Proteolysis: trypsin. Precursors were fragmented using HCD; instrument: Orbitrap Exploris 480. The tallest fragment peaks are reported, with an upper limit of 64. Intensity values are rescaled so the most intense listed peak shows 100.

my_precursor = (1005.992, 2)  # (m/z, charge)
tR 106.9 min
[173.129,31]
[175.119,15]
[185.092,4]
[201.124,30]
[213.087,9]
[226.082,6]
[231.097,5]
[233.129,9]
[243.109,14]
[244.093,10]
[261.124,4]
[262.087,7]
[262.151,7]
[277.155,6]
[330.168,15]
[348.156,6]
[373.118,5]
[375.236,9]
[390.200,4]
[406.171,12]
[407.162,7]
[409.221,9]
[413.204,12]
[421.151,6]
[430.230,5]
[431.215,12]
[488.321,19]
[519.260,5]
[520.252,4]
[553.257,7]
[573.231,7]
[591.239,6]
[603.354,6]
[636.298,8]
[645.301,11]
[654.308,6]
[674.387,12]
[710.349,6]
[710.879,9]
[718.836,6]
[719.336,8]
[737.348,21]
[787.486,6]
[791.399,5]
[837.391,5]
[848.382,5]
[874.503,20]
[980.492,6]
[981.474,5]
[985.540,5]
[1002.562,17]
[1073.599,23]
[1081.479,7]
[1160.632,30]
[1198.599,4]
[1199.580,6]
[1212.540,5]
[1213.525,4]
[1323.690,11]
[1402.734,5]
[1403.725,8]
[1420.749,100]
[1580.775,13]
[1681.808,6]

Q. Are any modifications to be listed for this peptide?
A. Yep: carbamidomethylation on C5.

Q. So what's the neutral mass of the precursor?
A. 2009.969 Da, where the mass equals 2 times (m/z − 1.00728).

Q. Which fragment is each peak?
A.
- y1 +R, 175.119
- y2 +S, 262.151
- y3 +L, 375.236
- y4 +I, 488.321
- y5 +D, 603.354
- y6 +A, 674.387
- y8 +SL, 874.503
- y9 +Q, 1002.562
- y10 +A, 1073.599
- y11 +S, 1160.632
- y12 +Y, 1323.690
- y13 +P, 1420.749
- y13 2+, 710.879
- y14 +C[+57.0215], 1580.775
- b2 +SL, 201.124
- b3 +E, 330.168
- b4 +T, 431.215
- y9-NH3, 985.540
- y13-H2O, 1402.734
- y13-NH3, 1403.725
- b4-H2O, 413.204
- b5-H2O, 573.231
- a2, 173.129
- internal ET-H2O, 213.087
- internal ET, 231.097
- internal PY-CO, 233.129
- internal PY, 261.124
- internal TC[+57.0215], 262.087
- internal PYS, 348.156

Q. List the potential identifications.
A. SLETC[+57.0215]PYSAQSLADILSR, almost certain